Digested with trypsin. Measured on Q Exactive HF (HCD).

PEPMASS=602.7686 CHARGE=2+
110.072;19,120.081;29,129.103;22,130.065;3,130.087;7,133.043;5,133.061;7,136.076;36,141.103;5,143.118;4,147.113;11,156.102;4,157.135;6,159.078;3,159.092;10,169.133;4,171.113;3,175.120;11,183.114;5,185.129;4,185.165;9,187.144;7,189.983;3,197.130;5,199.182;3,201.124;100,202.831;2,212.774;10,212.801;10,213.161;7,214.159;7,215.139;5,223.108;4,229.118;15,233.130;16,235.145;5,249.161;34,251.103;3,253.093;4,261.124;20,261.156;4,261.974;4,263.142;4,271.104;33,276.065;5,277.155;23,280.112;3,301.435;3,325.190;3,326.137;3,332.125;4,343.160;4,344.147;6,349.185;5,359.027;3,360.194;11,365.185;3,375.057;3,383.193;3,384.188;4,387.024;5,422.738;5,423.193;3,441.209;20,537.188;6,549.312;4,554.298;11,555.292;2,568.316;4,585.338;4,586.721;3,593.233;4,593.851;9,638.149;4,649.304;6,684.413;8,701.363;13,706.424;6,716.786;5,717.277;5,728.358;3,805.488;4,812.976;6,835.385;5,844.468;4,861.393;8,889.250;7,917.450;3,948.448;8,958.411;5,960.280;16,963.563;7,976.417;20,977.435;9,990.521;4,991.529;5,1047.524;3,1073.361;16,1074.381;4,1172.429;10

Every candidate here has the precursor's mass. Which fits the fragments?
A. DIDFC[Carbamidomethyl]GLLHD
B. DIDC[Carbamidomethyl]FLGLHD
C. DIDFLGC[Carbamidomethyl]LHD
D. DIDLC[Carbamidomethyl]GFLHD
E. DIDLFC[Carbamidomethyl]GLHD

B: DIDC[Carbamidomethyl]FLGLHD.

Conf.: 99%
Identified fragments: immonium H 110.072, immonium F 120.081, immonium C(cam) 133.043, a2 201.124, b2 229.118, y2-H2O 253.093, y2 271.104, b3-H2O 326.137, b3 344.147, y3 384.188, y4 441.209, y5 554.298, y6 701.363, y7 861.393, y8-H2O 958.411, y8 976.417